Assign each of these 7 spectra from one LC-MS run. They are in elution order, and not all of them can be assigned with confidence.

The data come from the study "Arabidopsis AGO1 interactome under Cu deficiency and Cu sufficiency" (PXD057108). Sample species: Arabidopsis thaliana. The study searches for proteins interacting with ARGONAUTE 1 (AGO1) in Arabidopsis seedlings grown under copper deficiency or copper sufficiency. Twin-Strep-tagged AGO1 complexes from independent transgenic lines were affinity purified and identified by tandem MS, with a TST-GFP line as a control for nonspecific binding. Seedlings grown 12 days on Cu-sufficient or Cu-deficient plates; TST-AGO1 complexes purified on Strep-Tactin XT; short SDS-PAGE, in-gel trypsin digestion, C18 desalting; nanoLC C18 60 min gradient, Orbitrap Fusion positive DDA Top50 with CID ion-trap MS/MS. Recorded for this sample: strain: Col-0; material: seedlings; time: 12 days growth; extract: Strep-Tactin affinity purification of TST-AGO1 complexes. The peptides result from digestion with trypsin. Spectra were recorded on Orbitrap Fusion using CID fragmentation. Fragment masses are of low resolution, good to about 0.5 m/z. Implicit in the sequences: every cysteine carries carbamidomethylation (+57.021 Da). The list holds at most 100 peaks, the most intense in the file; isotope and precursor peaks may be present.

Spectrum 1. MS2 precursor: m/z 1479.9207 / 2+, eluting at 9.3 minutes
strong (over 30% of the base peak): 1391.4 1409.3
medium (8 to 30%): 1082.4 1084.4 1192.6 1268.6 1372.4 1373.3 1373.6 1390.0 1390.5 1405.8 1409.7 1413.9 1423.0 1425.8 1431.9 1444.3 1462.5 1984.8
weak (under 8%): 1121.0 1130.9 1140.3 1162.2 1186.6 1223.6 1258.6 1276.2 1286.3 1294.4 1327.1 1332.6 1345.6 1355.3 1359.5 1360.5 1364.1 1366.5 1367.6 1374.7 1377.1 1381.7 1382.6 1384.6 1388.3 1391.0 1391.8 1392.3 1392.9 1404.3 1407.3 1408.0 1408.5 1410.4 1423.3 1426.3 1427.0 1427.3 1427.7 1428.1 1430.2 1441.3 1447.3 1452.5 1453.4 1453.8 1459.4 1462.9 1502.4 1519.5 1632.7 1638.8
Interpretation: unknown
Neutral mass: 2957.827 Da

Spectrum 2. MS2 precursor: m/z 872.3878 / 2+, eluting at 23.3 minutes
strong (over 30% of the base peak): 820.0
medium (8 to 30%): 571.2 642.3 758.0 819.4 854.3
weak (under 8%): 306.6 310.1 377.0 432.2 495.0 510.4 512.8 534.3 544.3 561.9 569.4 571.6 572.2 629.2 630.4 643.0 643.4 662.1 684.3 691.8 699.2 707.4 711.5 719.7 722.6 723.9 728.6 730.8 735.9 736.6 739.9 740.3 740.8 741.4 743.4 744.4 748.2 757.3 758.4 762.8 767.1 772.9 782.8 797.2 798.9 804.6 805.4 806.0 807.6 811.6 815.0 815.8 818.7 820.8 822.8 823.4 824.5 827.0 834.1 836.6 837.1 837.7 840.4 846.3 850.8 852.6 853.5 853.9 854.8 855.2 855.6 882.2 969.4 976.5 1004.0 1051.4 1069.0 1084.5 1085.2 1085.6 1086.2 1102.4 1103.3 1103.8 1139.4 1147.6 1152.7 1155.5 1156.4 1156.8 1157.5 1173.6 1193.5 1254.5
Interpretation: DSADTGNNNNVAPNNAR
Probability: 99%
Runners-up: none found
PTMs: none
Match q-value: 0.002
Neutral mass: 1742.761 Da
Ion assignments: [(571.2, "y5"), (642.3, "y6"), (741.4, "y7"), (855.6, "y8"), (815.0, "y16++"), (1102.4, "b11"), (1173.6, "b12"), (758.0, "b8-NH3"), (1084.5, "b11-H2O"), (1085.6, "b11-NH3"), (1155.5, "b12-H2O"), (1103.3, "b11 M+1")]

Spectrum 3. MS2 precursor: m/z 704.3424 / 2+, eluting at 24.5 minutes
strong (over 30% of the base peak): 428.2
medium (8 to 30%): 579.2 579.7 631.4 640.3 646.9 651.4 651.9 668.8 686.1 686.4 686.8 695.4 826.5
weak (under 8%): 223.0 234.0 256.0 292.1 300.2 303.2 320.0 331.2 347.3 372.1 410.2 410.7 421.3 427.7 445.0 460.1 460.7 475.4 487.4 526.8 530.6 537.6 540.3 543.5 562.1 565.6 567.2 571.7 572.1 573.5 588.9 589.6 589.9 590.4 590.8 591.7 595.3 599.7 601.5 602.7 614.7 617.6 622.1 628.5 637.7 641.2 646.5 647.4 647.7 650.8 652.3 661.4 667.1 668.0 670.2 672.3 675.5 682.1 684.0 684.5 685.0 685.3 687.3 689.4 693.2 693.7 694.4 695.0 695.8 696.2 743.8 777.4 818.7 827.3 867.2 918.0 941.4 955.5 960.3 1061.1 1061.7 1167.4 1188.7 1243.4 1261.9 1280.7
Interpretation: SYSEDDVHKSIK
Probability: 70%
Runners-up: none found
Neutral mass: 1406.670 Da
Ion assignments: [(347.3, "y3"), (475.4, "y4"), (826.5, "y7"), (941.4, "y8"), (579.2, "y10++"), (631.4, "b11++"), (595.3, "y5-NH3"), (651.9, "y11-H2O++"), (695.4, "precursor-H2O++"), (827.3, "y7 M+1")]

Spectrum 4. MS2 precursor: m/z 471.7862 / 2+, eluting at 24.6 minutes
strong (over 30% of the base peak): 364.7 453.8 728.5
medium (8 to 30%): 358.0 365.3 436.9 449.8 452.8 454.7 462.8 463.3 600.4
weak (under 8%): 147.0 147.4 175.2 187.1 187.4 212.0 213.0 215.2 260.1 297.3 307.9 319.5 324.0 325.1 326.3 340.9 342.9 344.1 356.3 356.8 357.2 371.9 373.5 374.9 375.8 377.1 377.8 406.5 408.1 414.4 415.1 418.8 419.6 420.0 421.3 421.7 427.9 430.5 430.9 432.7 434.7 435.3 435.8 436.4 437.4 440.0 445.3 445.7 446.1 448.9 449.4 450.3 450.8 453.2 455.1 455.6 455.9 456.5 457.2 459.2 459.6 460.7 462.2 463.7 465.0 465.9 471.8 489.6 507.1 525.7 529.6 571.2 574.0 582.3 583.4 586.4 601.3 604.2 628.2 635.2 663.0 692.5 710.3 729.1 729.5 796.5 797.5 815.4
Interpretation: TLKEGGPLK
Probability: 90%
Runners-up: none found
PTMs: none
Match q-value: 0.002
Neutral mass: 941.558 Da
Ion assignments: [(260.1, "y2"), (414.4, "y4"), (600.4, "y6"), (728.5, "y7"), (364.7, "y7++"), (215.2, "b2"), (796.5, "b8"), (582.3, "y6-H2O"), (187.1, "a2"), (462.8, "precursor-H2O++"), (583.4, "y6-H2O M+1"), (601.3, "y6 M+1"), (797.5, "b8 M+1")]

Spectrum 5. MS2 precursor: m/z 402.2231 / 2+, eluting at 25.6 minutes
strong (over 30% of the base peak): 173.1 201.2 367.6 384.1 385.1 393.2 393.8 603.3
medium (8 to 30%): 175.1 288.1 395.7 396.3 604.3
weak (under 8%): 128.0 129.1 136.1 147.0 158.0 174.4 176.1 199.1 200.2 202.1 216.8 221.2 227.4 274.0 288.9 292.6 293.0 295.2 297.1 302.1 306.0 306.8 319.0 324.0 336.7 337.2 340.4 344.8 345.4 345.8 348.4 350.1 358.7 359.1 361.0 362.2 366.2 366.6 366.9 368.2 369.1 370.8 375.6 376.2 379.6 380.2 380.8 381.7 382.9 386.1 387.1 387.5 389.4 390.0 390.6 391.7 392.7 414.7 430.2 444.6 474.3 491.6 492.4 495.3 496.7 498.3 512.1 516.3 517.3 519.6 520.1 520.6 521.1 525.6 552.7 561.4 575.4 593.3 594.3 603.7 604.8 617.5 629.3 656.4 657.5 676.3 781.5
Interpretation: unknown
Neutral mass: 802.432 Da

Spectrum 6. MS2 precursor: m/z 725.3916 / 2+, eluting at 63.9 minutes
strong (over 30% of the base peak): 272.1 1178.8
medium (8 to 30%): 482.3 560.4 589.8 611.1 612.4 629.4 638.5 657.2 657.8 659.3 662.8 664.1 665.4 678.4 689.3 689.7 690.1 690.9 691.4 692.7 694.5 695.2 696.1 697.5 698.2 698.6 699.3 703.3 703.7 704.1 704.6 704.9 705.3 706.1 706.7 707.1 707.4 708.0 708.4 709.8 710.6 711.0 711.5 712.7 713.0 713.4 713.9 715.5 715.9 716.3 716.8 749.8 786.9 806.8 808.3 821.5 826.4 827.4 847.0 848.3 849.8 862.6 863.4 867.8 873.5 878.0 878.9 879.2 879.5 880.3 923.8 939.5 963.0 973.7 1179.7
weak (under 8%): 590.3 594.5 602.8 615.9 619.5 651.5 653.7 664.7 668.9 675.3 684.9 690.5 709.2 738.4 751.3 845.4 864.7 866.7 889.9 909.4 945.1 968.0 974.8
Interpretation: VETFTSRFPIPGV
Probability: 75%
Runners-up: none found
Neutral mass: 1448.769 Da
Ion assignments: [(272.1, "y3"), (482.3, "y5"), (629.4, "y6"), (973.7, "y9"), (665.4, "b6"), (821.5, "b7"), (1178.8, "b10"), (1179.7, "b10 M+1")]

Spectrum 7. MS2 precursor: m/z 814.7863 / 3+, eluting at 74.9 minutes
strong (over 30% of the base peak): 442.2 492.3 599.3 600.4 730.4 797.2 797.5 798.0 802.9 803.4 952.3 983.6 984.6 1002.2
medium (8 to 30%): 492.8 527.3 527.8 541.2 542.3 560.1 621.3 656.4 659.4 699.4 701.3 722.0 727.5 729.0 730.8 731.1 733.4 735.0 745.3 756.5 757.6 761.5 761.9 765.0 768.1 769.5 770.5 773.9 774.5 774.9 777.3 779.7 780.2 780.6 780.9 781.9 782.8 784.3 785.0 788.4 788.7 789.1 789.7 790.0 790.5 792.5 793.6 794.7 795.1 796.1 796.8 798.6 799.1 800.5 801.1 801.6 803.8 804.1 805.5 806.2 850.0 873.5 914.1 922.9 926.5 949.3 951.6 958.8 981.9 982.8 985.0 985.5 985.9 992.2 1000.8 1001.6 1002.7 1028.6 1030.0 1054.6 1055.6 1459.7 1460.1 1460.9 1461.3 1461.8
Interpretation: unknown
Neutral mass: 2441.337 Da